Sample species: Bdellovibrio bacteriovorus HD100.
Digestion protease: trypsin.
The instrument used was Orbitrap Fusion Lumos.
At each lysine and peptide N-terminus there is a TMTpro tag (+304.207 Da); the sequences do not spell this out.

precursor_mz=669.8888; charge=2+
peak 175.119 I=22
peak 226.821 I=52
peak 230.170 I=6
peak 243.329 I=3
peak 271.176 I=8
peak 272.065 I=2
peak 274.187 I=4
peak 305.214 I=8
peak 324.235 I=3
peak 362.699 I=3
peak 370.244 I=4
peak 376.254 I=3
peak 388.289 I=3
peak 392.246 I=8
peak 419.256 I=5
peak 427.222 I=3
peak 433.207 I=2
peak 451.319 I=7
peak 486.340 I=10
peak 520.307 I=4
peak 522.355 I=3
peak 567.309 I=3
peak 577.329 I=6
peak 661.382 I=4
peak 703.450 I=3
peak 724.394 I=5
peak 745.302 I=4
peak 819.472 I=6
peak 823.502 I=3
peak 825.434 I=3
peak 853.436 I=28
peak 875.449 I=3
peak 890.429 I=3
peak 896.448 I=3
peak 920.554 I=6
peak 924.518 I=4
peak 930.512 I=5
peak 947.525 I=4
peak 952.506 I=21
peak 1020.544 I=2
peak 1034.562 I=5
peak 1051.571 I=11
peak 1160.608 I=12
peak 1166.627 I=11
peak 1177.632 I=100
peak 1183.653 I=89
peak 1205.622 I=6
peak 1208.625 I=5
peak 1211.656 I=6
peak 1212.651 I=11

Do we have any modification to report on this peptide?
No reportable modification.

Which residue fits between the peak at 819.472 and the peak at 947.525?
Gap 128.053: glutamine (Q), residue mass 128.059.

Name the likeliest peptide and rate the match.
SQGFEVVLR
Conf.: confident

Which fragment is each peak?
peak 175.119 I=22 y1+
peak 226.821 I=52 ?
peak 230.170 I=6 ?
peak 243.329 I=3 ?
peak 271.176 I=8 y2-NH3+
peak 272.065 I=2 ?
peak 274.187 I=4 ?
peak 305.214 I=8 tag ion
peak 324.235 I=3 ?
peak 362.699 I=3 ?
peak 370.244 I=4 y3-NH3+
peak 376.254 I=3 ?
peak 388.289 I=3 ?
peak 392.246 I=8 b1+
peak 419.256 I=5 ?
peak 427.222 I=3 ?
peak 433.207 I=2 internal GFEV
peak 451.319 I=7 ?
peak 486.340 I=10 y4+
peak 520.307 I=4 b2+
peak 522.355 I=3 ?
peak 567.309 I=3 ?
peak 577.329 I=6 b3+
peak 661.382 I=4 parent-NH3++
peak 703.450 I=3 ?
peak 724.394 I=5 b4+
peak 745.302 I=4 ?
peak 819.472 I=6 y7+
peak 823.502 I=3 ?
peak 825.434 I=3 ?
peak 853.436 I=28 b5+
peak 875.449 I=3 ?
peak 890.429 I=3 ?
peak 896.448 I=3 ?
peak 920.554 I=6 ?
peak 924.518 I=4 ?
peak 930.512 I=5 y8-NH3+
peak 947.525 I=4 y8+
peak 952.506 I=21 b6+
peak 1020.544 I=2 ?
peak 1034.562 I=5 ?
peak 1051.571 I=11 b7+
peak 1160.608 I=12 ?
peak 1166.627 I=11 ?
peak 1177.632 I=100 ?
peak 1183.653 I=89 ?
peak 1205.622 I=6 ?
peak 1208.625 I=5 ?
peak 1211.656 I=6 ?
peak 1212.651 I=11 ?

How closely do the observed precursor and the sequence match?
Theoretical m/z 669.8887; mass error +0.2 ppm.

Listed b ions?
b1, b2, b3, b4, b5, b6 and b7.